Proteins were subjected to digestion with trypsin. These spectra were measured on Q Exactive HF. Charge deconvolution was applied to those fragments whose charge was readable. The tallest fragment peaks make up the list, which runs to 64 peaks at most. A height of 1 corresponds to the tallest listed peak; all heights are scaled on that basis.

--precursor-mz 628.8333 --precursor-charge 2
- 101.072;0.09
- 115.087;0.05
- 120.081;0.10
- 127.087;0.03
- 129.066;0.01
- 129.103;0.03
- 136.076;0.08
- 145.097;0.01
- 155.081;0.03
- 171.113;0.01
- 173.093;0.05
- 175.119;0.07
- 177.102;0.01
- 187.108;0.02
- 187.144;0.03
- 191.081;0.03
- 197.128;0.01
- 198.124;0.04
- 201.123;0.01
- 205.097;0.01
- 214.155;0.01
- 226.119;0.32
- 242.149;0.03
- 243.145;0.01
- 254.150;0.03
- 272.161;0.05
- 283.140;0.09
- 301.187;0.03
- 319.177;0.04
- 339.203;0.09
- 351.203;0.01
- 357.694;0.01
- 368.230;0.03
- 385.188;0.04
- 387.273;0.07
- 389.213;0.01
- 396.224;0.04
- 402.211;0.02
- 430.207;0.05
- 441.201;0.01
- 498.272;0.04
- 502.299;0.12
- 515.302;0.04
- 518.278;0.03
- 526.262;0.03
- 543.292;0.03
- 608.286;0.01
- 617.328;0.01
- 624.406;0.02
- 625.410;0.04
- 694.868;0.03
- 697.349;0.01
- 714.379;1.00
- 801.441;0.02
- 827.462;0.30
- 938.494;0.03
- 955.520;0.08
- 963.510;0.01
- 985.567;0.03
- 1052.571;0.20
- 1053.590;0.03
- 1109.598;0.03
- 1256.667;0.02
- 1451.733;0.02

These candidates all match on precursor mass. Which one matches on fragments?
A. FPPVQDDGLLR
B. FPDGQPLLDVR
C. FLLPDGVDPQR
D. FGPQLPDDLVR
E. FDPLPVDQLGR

Answer: D
Matched b and y ion counts: 2 for A, 4 for B, 2 for C, 13 for D and 2 for E.

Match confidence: very high, 99%
Peak labels: Q immonium 101.072 | F immonium 120.081 | internal GP-CO 127.087 | internal GP 155.081 | y1 175.119 | a2 177.102 | internal PQ-CO 198.124 | b2 205.097 | internal QL-CO 214.155 | internal PQ 226.119 | internal QL 242.149 | internal GPQ 283.140 | internal PQL 339.203 | y6^2 357.694 | y3 387.273 | internal GPQL 396.224 | a4 402.211 | b4 430.207 | internal LPDD 441.201 | y4 502.299 | a5 515.302 | y9-NH3^2 518.278 | b5-NH3 526.262 | b5 543.292 | y5 617.328 | y6-NH3 697.349 | y6 714.379 | y7 827.462 | y8-NH3 938.494 | y8 955.520 | y9 1052.571 | y10 1109.598 | precursor 1256.667